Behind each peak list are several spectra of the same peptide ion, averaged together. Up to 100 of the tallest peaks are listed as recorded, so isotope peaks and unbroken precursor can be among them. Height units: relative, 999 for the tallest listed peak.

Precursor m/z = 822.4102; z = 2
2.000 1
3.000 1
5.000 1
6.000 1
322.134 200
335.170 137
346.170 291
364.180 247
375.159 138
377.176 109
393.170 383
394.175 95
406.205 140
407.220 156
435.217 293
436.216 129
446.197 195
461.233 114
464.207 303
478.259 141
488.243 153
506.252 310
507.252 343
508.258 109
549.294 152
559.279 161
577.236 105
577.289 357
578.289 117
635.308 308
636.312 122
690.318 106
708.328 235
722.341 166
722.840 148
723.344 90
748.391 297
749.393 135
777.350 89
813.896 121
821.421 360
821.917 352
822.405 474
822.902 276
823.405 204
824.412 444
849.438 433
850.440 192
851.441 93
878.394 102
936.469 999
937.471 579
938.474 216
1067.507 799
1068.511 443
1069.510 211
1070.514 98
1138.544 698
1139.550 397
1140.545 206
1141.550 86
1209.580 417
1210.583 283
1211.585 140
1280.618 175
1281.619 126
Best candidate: ISYAAAMSTLQTAMGK (confidence 99%)
Molecular formula: C70H118N18O23S2 | Bonds covered: 12 of 15 | Order taken from the database: I1-S2, M14-K16
Annotation: y3 +MGK 335.17; y4 +A 406.21; y5 +T 507.25; y6 +Q 635.31; y7 +L 748.39; y8 +T 849.44; y9 +S 936.47; y10 +M 1067.51; y11 +A 1138.54; y12 +A 1209.58; y13 +A 1280.62; y14++ +Y 722.34; b3 +ISY 364.18; b4 +A 435.22; b5 +A 506.25; b6 +A 577.29; b7 +M 708.33; b3-H2O 346.17; b5-H2O 488.24; b6-H2O 559.28; b7-H2O 690.32; b8-H2O 777.35; b9-H2O 878.39; a4 407.22; a5 478.26; a6 549.29; precursor++ 822.41; int SYA 322.13; int YAAA 377.18; int SYAA 393.17; int SYAA M+1 394.18; b4 M+1 436.22; y5 M+1 508.26; b6 M+1 578.29; y6 M+1 636.31; y14++ M+1 722.84; y14++ M+2 723.34; y7 M+1 749.39; precursor++ M+1 822.90; precursor++ M+2 823.41; y8 M+1 850.44; y8 M+2 851.44; y9 M+1 937.47; y9 M+2 938.47; y10 M+1 1068.51; y10 M+2 1069.51; y10 M+3 1070.51; y11 M+1 1139.55; y11 M+2 1140.55; y11 M+3 1141.55; y12 M+1 1210.58; y12 M+2 1211.59; y13 M+1 1281.62

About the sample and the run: The sample originates from Zea mays. Acquired with CID fragmentation.